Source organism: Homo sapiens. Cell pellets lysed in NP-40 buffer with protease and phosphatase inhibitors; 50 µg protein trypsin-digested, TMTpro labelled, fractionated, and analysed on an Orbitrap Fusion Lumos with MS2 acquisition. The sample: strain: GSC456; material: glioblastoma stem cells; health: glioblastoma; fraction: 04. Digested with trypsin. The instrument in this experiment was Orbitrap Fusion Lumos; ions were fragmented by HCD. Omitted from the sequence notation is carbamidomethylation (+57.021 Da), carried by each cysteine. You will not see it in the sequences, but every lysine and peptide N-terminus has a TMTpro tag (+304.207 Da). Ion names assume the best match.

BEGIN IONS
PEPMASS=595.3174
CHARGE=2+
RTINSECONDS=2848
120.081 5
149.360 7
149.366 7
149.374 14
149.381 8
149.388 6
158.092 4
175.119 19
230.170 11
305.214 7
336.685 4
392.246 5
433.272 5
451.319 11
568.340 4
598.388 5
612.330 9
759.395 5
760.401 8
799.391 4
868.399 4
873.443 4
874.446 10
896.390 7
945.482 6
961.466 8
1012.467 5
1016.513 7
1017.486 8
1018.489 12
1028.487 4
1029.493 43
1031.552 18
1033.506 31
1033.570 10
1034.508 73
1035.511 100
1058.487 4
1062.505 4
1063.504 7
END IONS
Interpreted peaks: 175.119 [y1 +R], 392.246 [b1 +S], 612.330 [b3 +YG], 759.395 [b4 +F], 873.443 [b5 +N], 158.092 [y1-NH3], 120.081 [immonium F], 305.214 [whole tag]
Candidate: SYGFNAAR (confidence 0.90)
Modified residues: only the fixed ones
Monoisotopic mass: 1188.6212 Da
Mass error: -0.8 ppm
Matched intensity: 11%
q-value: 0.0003
Protein: DNA mismatch repair protein Msh6 (MSH6, P52701)
Protein positions: 1297-1304
Stretches of unproven order: Y2-G3